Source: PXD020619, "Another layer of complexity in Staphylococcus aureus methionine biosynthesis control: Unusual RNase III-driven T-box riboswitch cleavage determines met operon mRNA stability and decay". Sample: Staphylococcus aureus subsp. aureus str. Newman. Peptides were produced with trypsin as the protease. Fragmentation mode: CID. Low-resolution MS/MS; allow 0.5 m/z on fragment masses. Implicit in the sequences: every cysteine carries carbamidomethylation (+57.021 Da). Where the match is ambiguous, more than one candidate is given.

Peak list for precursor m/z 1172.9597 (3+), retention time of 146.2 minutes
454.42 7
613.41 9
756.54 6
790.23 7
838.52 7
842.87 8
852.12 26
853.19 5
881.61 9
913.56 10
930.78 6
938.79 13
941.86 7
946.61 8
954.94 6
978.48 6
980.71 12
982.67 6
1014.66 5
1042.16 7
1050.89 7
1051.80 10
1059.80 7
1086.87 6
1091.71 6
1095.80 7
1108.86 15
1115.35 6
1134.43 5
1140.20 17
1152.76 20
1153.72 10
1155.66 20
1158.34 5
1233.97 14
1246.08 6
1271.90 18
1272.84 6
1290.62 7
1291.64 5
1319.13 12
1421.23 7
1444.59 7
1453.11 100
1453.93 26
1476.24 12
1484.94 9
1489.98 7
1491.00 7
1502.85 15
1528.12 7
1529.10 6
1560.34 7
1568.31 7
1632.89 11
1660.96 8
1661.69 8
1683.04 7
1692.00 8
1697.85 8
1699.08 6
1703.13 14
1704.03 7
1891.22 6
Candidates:
- TCHEILDLGIAQNIIQGLQQYQVSNIIAEVK(+8.01) (prob. 0.99)
PTMs: a heavy SILAC label on K31
Chemical formula: C148[13C]6H254N40[15N]2O49S
Calculated mass: 3515.8538 Da
Error: +1.0 ppm
Matched intensity: 26%
Cleavages seen: 11 of 30
Protein: Uncharacterized protein (NWMN_0842, A0A0H3K7S4)
Organism: Staphylococcus aureus
Residues whose order the peaks leave open: T1-L8, G9-I10, A11-I14, Q16-Q19, S24-I26, A28-K31
Interpreted peaks:
454.42 7 y4
613.41 9 a5
756.54 6 none
790.23 7 b14++
838.52 7 none
842.87 8 none
852.12 26 none
853.19 5 none
881.61 9 y8
913.56 10 y16++
930.78 6 none
938.79 13 none
941.86 7 none
946.61 8 none
954.94 6 none
978.48 6 none
980.71 12 y9
982.67 6 b8
1014.66 5 none
1042.16 7 none
1050.89 7 none
1051.80 10 none
1059.80 7 b19++
1086.87 6 none
1091.71 6 y10-NH3
1095.80 7 none
1108.86 15 y10
1115.35 6 none
1134.43 5 none
1140.20 17 none
1152.76 20 b10
1153.72 10 b10 13C
1155.66 20 none
1158.34 5 none
1233.97 14 none
1246.08 6 none
1271.90 18 y11
1272.84 6 y11 13C
1290.62 7 none
1291.64 5 none
1319.13 12 b23++
1421.23 7 none
1444.59 7 none
1453.11 100 none
1453.93 26 none
1476.24 12 b26++
1484.94 9 none
1489.98 7 none
1491.00 7 none
1502.85 15 none
1528.12 7 none
1529.10 6 none
1560.34 7 none
1568.31 7 none
1632.89 11 none
1660.96 8 none
1661.69 8 none
1683.04 7 none
1692.00 8 b15
1697.85 8 none
1699.08 6 none
1703.13 14 none
1704.03 7 none
1891.22 6 none